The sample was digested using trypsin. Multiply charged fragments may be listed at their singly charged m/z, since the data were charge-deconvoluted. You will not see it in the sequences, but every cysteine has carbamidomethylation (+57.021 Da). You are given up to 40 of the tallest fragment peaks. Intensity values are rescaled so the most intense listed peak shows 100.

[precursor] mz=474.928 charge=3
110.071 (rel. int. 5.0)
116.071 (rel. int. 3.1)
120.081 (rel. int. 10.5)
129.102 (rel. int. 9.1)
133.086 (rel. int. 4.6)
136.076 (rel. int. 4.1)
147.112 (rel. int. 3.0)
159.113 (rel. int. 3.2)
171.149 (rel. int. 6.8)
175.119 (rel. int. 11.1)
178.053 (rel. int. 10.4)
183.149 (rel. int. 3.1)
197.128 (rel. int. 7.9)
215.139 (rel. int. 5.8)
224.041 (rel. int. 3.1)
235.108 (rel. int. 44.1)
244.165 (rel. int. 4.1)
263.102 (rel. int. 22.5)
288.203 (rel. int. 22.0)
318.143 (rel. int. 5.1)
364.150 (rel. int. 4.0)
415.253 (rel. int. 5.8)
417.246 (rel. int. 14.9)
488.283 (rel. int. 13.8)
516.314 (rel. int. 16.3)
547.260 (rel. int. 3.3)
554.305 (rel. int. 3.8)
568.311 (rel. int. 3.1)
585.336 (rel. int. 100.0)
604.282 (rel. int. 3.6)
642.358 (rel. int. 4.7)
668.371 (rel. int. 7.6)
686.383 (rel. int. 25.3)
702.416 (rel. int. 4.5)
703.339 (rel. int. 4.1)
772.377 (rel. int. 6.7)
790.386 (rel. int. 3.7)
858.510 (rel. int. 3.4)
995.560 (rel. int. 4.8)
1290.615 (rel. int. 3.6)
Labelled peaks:
- 110.071: Imm-H
- 175.119: y1+
- 215.139: a2+
- 288.203: y2+
- 417.246: y3+
- 516.314: y4+
- 547.260: b5-H2O+
- 604.282: b6-H2O+
- 702.416: y6+
- 790.386: b8-H2O+
- 858.510: y8+
- 995.560: y9+
Putative peptide: EINAHGVSVVEIR
Conf.: 99%
Modifications: none
Elemental formula: C61H103N19O20
Explained intensity: 23%